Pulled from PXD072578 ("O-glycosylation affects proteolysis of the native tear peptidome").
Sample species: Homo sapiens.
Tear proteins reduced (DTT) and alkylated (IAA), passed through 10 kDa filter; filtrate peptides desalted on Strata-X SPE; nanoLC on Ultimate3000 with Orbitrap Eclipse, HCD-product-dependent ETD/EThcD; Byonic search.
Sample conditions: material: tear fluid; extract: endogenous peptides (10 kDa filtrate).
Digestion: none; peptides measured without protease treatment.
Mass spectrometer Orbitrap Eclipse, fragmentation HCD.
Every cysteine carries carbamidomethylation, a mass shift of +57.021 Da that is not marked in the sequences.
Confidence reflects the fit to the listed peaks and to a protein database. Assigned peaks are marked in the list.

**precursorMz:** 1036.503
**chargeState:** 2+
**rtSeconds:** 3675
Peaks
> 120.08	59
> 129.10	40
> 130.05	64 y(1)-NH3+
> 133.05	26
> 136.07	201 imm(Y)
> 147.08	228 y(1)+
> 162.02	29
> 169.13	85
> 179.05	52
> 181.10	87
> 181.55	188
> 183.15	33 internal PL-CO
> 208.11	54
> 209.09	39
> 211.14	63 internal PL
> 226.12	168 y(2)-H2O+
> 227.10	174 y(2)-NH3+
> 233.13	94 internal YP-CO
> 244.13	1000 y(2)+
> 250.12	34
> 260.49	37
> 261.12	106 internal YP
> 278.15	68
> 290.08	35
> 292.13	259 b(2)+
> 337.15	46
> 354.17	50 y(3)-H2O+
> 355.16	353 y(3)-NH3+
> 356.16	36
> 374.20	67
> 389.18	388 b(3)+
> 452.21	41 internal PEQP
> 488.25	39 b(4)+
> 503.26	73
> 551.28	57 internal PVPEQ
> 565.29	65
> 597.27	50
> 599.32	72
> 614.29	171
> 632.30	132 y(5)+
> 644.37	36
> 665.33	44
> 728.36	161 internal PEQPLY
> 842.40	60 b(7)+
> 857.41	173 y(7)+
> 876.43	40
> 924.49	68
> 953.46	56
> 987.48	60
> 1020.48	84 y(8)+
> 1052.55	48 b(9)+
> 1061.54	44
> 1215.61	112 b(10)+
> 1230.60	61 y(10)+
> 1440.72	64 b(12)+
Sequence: YQPVPEQPLYPQPYQPQ (confidence 99%)
Mods: none; Calculated monoisotopic mass: 2071.0051 Da; Backbone bonds with an ion: 9 of 16; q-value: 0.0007; Organism: Homo sapiens; Observed mass: 2070.991 Da; Order not shown by the fragments: Y1-Q2, P5-Q7, P8-L9, P11-Q12, P13-Q15